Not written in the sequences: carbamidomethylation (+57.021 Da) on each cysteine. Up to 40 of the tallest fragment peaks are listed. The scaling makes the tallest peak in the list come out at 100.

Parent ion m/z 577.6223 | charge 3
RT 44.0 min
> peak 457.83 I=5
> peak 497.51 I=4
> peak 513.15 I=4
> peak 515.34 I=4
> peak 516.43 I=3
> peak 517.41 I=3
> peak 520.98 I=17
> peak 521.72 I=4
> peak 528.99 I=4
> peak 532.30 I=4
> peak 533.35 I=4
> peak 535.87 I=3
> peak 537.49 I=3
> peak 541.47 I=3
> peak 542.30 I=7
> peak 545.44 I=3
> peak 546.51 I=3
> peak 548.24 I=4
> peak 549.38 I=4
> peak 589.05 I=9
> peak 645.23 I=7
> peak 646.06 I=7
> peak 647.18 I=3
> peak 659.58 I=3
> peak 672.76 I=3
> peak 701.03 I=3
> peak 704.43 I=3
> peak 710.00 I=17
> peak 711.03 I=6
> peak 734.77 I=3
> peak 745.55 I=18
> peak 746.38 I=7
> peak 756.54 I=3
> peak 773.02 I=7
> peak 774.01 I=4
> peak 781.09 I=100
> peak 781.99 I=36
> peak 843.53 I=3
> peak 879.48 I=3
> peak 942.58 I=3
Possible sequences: {"AVAAELFDDEKHMVR": "99%"}
Calculated monoisotopic mass: 1729.8458 Da; Backbone bonds with an ion: 5 of 14; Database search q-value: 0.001; Observed mass: 1729.845 Da
Fragment annotation:
> peak 457.83 I=5 unknown
> peak 497.51 I=4 unknown
> peak 513.15 I=4 unknown
> peak 515.34 I=4 unknown
> peak 516.43 I=3 unknown
> peak 517.41 I=3 unknown
> peak 520.98 I=17 y13(3+)
> peak 521.72 I=4 unknown
> peak 528.99 I=4 unknown
> peak 532.30 I=4 unknown
> peak 533.35 I=4 unknown
> peak 535.87 I=3 unknown
> peak 537.49 I=3 unknown
> peak 541.47 I=3 unknown
> peak 542.30 I=7 y4
> peak 545.44 I=3 unknown
> peak 546.51 I=3 unknown
> peak 548.24 I=4 unknown
> peak 549.38 I=4 unknown
> peak 589.05 I=9 y9(2+)
> peak 645.23 I=7 unknown
> peak 646.06 I=7 unknown
> peak 647.18 I=3 unknown
> peak 659.58 I=3 unknown
> peak 672.76 I=3 unknown
> peak 701.03 I=3 unknown
> peak 704.43 I=3 unknown
> peak 710.00 I=17 y11(2+)
> peak 711.03 I=6 unknown
> peak 734.77 I=3 unknown
> peak 745.55 I=18 y12(2+)
> peak 746.38 I=7 unknown
> peak 756.54 I=3 unknown
> peak 773.02 I=7 unknown
> peak 774.01 I=4 unknown
> peak 781.09 I=100 y13(2+)
> peak 781.99 I=36 unknown
> peak 843.53 I=3 unknown
> peak 879.48 I=3 unknown
> peak 942.58 I=3 unknown

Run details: The sample under study is from Trypanosoma cruzi Dm28c. Conditions of this sample: strain: Dm28c; genotype: wild type. The peptides result from digestion with trypsin. Run on LTQ Orbitrap XL ETD. The fragment scans are low resolution (about ±0.5 m/z).